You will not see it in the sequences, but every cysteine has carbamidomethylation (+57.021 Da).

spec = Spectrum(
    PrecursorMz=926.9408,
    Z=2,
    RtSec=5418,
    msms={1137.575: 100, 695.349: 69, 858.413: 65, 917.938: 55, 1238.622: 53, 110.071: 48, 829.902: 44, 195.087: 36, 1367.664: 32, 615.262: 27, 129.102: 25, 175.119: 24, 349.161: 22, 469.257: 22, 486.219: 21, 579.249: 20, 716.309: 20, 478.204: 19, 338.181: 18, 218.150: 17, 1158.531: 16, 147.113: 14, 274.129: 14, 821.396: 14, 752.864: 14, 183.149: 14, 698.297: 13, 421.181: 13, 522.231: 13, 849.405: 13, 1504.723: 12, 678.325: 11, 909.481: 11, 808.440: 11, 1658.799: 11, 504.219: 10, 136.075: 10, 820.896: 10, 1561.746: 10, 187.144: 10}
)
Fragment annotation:
m/z 175.12: y1
m/z 469.26: y3
m/z 695.35: y5
m/z 808.44: y6
m/z 909.48: y7
m/z 1137.58: y9
m/z 1238.62: y10
m/z 1367.66: y11
m/z 1504.72: y12
m/z 752.86: y12(2+)
m/z 1561.75: y13
m/z 1658.80: y14
m/z 829.90: y14(2+)
m/z 858.41: y15(2+)
m/z 195.09: b2
m/z 349.16: b4
m/z 486.22: b5
m/z 615.26: b6
m/z 716.31: b7
m/z 1158.53: b11
m/z 678.33: y5-NH3
m/z 820.90: y14-H2O(2+)
m/z 821.40: y14-NH3(2+)
m/z 849.41: y15-H2O(2+)
m/z 274.13: b3-H2O
m/z 698.30: b7-H2O
m/z 917.94: precursor-H2O(2+)
m/z 421.18: internal PGHE
m/z 522.23: internal PGHET
m/z 110.07: H immonium
Candidate: HGPGHETPMTIPEFFR - 99%
Modified residues: none; Formula: C84H121N23O23S; Mass error: -3.0 ppm; Bond coverage: 12 of 15

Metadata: The biological source of the sample is Homo sapiens. Sample conditions: material: ejaculated spermatozoa. Peptides were produced with trypsin as the protease. Precursor fragmentation: HCD.